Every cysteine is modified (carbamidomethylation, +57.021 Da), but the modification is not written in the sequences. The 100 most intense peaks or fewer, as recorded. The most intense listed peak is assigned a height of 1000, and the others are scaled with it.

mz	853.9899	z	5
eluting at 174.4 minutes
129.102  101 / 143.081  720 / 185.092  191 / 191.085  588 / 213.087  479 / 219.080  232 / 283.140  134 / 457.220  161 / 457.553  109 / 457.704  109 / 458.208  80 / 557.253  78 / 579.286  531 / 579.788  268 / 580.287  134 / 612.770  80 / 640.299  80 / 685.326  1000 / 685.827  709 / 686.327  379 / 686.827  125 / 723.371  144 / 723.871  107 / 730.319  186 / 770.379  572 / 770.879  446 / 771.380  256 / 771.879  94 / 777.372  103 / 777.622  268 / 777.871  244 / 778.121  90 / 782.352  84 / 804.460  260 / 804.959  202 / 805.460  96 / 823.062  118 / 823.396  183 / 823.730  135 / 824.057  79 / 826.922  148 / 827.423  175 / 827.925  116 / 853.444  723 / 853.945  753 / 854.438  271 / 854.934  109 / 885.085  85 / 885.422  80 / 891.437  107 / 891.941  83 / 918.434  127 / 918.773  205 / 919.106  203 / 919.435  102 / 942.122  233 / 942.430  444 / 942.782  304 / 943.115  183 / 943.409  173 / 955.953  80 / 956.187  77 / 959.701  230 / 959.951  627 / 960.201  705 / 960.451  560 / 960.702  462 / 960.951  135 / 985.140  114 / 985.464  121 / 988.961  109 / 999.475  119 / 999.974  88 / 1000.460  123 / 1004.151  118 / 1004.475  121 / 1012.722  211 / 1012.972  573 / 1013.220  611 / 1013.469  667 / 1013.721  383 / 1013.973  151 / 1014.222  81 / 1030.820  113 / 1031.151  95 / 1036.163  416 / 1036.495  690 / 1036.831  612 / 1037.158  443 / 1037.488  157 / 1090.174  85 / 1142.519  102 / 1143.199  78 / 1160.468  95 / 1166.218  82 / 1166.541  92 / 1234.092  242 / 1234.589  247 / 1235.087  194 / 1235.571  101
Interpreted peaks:
283.140 → y6+++
579.286 → y9++ +VNP
685.326 → y11++ +PD
457.220 → y11+++
770.379 → y13++ +GL
826.922 → y14++ +L
891.437 → y15++ +E
999.475 → y17++ +SE
1234.092 → y21++
823.062 → y21+++
918.434 → y24+++ +TGQ
942.122 → y25+++ +A
1036.163 → y28+++ +PGQ
219.080 → b2+ +SM
1000.460 → b10+
1160.468 → b11+ +C
1012.972 → b20++
191.085 → a2+
557.253 → internal PKEDS
457.553 → y11+++ iso1
579.788 → y9++ iso1
580.287 → y9++ iso2
685.827 → y11++ iso1
686.327 → y11++ iso2
686.827 → y11++ iso3
770.879 → y13++ iso1
771.380 → y13++ iso2
771.879 → y13++ iso3
823.396 → y21+++ iso1
823.730 → y21+++ iso2
824.057 → y21+++ iso3
827.423 → y14++ iso1
827.925 → y14++ iso2
891.941 → y15++ iso1
918.773 → y24+++ iso1
919.106 → y24+++ iso2
919.435 → y24+++ iso3
999.974 → y17++ iso1
1013.469 → b20++ iso1
1013.973 → b20++ iso2
1036.495 → y28+++ iso1
1036.831 → y28+++ iso2
1037.158 → y28+++ iso3
1234.589 → y21++ iso1
1235.087 → y21++ iso2
Plausible peptides:
- SMPDPDKASACPGQATGQPKEDSEELGLPDVNPMCQRPR	confident, 99%
Modifications: only the fixed ones; Calculated monoisotopic mass: 4264.9246 Da; Matched intensity: 50%; Bonds covered: 14 of 38; Species: Homo sapiens

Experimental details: This sample is of Homo sapiens origin. Sample details: material: cell line; strain: PEO1. Proteins were proteolysed with trypsin. Fragmentation by HCD.